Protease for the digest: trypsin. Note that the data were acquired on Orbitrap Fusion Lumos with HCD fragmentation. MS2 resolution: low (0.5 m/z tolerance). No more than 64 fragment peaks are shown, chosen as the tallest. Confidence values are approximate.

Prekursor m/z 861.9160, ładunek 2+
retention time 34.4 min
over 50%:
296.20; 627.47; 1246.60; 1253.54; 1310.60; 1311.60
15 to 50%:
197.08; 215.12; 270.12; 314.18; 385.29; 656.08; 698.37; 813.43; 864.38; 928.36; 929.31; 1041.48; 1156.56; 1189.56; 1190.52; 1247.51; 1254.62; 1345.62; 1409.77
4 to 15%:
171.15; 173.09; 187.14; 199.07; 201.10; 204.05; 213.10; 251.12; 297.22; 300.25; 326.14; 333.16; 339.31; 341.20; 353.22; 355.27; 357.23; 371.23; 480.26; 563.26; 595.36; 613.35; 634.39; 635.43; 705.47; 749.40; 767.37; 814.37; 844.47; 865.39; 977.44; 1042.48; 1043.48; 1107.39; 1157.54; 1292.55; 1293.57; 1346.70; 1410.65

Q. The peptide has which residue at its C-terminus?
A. Residue: lysine (K).

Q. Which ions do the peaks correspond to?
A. a2 or y2-NH3 at 187.14, b2-H2O at 197.08, y2 at 204.05, b2 at 215.12, b3-H2O at 296.20, b3 at 314.18, y3 at 333.16, a4 at 385.29, y4 at 480.26, y11²⁺ or y5 at 627.47, y12²⁺ at 656.08, y6 at 698.37, y13²⁺ at 705.47, y7 at 813.43, y7+i at 814.37, y8 at 928.36, y8+i at 929.31, y9 at 1041.48, y9+i at 1042.48, y10 at 1156.56, y10+i at 1157.54, y11 at 1253.54, y11+i at 1254.62, y12-H2O at 1292.55, y12-NH3 at 1293.57, y12 at 1310.60, y12+i at 1311.60, y13 at 1409.77, y13+i at 1410.65

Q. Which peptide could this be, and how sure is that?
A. ITVVGPDIDDAM[+15.9949]FEGK
Reliability: 0.99

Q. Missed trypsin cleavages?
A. Count: 0.

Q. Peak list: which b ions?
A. b2 and b3.